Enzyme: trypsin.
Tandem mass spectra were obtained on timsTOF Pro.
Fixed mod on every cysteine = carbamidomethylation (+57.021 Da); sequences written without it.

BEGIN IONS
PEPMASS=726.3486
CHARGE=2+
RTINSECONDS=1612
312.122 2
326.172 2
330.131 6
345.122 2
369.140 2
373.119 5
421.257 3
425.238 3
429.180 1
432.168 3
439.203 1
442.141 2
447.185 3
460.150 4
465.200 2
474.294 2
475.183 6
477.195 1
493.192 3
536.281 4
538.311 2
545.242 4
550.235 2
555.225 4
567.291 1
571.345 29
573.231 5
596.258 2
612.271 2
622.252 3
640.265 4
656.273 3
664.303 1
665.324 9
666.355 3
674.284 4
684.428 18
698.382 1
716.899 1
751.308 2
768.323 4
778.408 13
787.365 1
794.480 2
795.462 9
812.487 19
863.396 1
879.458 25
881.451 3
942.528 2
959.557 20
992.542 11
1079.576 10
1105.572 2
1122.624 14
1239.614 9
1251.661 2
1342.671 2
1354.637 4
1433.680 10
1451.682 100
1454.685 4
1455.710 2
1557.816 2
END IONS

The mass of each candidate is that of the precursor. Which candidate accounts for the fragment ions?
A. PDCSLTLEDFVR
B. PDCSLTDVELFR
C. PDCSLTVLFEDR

Candidate A. Matched b and y fragment ions: 14 for A, 10 for B and 10 for C.

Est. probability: 0.99
Fragment matches: y3 421.257, y4 536.281, y5 665.324, y6 778.408, y7 879.458, y8 992.542, y9 1079.576, y10 1239.614, y11 1354.637, b3 373.119, b4 460.150, b5 573.231, b6 674.284, b7 787.365, b4-H2O 442.141, b5-H2O 555.225, b6-H2O 656.273, a3 345.122, a5 545.242, parent 1451.682